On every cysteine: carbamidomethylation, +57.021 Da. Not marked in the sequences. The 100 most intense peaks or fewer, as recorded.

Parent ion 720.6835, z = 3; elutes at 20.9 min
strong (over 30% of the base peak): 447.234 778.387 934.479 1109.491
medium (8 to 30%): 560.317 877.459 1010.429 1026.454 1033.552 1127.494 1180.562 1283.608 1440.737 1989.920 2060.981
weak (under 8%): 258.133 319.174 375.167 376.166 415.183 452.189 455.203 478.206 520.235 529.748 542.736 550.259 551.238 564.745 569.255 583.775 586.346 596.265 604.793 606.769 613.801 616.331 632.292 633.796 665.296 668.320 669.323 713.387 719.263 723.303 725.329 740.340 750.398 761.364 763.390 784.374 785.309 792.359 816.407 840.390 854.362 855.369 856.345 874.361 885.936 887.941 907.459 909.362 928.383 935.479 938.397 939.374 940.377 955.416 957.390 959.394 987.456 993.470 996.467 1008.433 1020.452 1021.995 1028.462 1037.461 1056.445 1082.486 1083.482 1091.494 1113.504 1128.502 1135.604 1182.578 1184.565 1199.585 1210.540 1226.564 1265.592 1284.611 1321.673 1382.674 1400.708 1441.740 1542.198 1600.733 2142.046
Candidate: VASEGSHGETATVGVW(diox)IGAGSR
Conf.: 0.90
Other possibilities: n/a
Molecular formula: C90H142N28O34
Mass error: +2.0 ppm
Intensity explained: 69%
Backbone bonds with an ion: 15 of 21
Measured neutral mass: 2159.029 Da
Stretches of unproven order: S3-G8, G20-S21
Ions assigned: y_3 at 319.174 | int. GVW(diox) at 375.167 | y_5 at 447.234 | b_10++ at 478.206 | y_6 at 560.317 | b_13-H2O++ at 604.793 | b_13++ at 613.801 | b_8 at 725.329 | y_7-NH3 at 761.364 | y_7 at 778.387 | b_9 at 854.362 | y_8 at 877.459 | b_18++ at 885.936 | y_9 at 934.479 | y_9 isotope at 935.479 | b_10 at 955.416 | b_21++ at 993.470 | b_11-H2O at 1008.433 | y_21-H2O++ at 1021.995 | b_11 at 1026.454 | y_10 at 1033.552 | b_12-H2O at 1109.491 | b_12 at 1127.494 | b_12 isotope at 1128.502 | b_13 at 1226.564 | b_14-H2O at 1265.592 | b_14 at 1283.608 | b_14 isotope at 1284.611 | b_15 at 1382.674 | b_16 at 1600.733 | y_20 at 1989.920 | y_21 at 2060.981

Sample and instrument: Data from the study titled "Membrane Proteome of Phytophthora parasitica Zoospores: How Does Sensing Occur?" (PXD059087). Origin (species): Phytophthora nicotianae. Experimental condition: material: zoospore flagella membrane fraction; time: zoospore stage; medium: V8 liquid medium, then 2% water agar for 7 days, zoospores released in water; extract: membrane-enriched (Mem-PER), SDS-PAGE gel band in-gel tryptic digest. Enzymatic digestion was performed using trypsin. Instrument for these spectra: timsTOF Pro.